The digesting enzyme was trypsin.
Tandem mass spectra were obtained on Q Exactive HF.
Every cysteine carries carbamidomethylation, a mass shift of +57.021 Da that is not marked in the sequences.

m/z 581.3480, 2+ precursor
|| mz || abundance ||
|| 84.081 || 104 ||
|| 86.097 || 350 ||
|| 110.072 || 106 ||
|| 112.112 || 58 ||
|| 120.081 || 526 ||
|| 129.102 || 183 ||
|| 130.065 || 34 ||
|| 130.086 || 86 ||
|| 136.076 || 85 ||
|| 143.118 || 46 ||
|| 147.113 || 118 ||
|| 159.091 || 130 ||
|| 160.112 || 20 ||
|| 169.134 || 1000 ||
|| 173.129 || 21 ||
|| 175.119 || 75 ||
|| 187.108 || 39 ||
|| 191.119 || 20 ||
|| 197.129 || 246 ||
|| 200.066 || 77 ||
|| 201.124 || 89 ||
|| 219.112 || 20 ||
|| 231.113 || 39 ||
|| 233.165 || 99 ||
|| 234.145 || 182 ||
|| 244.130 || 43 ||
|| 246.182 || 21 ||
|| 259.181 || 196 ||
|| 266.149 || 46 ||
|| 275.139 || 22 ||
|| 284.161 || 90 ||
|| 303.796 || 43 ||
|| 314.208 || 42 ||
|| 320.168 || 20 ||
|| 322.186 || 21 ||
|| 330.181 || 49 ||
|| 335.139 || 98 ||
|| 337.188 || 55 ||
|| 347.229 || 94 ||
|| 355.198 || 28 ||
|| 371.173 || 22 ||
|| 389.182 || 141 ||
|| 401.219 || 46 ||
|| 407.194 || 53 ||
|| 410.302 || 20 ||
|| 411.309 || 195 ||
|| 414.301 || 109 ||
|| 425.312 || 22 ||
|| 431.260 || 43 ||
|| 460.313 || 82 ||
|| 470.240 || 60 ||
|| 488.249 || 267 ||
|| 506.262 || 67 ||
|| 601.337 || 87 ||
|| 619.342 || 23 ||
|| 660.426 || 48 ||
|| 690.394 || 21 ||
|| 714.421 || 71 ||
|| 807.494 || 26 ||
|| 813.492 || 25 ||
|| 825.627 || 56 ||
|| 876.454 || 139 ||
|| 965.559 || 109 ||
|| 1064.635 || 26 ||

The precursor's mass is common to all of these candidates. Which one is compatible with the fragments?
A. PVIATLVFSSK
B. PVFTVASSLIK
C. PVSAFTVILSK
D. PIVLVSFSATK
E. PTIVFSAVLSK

C, namely PVSAFTVILSK. How many b and y ions match? 6 for A, 5 for B, 11 for C, 2 for D and 4 for E.

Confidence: high
Identified fragments:
- 84.081: immonium K-NH3
- 86.097: immonium L/I
- 120.081: immonium F
- 129.102: y1-H2O
- 130.086: y1-NH3
- 147.113: y1
- 169.134: a2
- 173.129: int TV-CO
- 187.108: int VS
- 191.119: int AF-CO
- 197.129: b2
- 201.124: int TV
- 219.112: int AF
- 234.145: y2
- 266.149: b3-H2O
- 284.161: b3
- 314.208: int TVI
- 337.188: b4-H2O
- 347.229: y3
- 355.198: b4
- 407.194: int SAFT
- 431.260: y8-NH3++
- 460.313: y4
- 660.426: y6
- 807.494: y7
- 965.559: y9
- 1064.635: y10